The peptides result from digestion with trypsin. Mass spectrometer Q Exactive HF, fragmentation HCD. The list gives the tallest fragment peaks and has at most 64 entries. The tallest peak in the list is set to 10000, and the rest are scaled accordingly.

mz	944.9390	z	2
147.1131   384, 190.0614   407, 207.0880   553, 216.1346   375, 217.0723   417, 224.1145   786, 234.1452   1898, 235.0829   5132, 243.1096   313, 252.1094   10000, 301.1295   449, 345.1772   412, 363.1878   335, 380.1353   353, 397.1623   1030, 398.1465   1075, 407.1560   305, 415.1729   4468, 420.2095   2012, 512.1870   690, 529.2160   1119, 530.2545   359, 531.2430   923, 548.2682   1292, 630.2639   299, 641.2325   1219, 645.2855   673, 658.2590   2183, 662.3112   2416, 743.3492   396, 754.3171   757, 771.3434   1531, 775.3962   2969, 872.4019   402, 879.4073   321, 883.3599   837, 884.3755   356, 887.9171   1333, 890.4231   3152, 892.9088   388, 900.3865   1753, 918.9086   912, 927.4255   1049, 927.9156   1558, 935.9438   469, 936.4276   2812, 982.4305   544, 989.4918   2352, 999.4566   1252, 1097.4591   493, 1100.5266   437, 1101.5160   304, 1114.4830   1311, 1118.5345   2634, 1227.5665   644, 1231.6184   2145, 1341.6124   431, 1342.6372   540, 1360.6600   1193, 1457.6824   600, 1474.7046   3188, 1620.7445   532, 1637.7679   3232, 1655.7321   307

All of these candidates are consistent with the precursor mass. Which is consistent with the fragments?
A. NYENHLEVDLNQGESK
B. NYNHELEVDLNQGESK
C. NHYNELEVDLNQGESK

Option C. b and y ion matches: 21 for A, 22 for B and 26 for C.

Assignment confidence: very strong, 99%
Assigned peaks: 147.1131 [y1], 216.1346 [y2-H2O], 224.1145 [a2], 234.1452 [y2], 235.0829 [b2-NH3], 243.1096 [internal NQ], 252.1094 [b2], 301.1295 [internal HY], 345.1772 [y3-H2O], 363.1878 [y3], 397.1623 [b3-H2O], 398.1465 [b3-NH3], 407.1560 [internal YNE], 415.1729 [b3], 420.2095 [y4], 512.1870 [b4-NH3], 529.2160 [b4], 530.2545 [y5-H2O], 531.2430 [y5-NH3], 548.2682 [y5], 630.2639 [a5], 641.2325 [b5-NH3], 645.2855 [y6-NH3], 658.2590 [b5], 662.3112 [y6], 743.3492 [a6], 754.3171 [b6-NH3], 771.3434 [b6], 775.3962 [y7], 879.4073 [y15-NH3++], 883.3599 [b7-NH3], 887.9171 [y15++], 890.4231 [y8], 900.3865 [b7], 936.4276 [p-NH3++], 982.4305 [b8-NH3], 989.4918 [y9], 999.4566 [b8], 1097.4591 [b9-NH3], 1100.5266 [y10-H2O], 1101.5160 [y10-NH3], 1114.4830 [b9], 1118.5345 [y10], 1227.5665 [b10], 1231.6184 [y11], 1341.6124 [b11], 1360.6600 [y12], 1457.6824 [y13-NH3], 1474.7046 [y13], 1620.7445 [y14-NH3], 1637.7679 [y14], 1655.7321 [b14]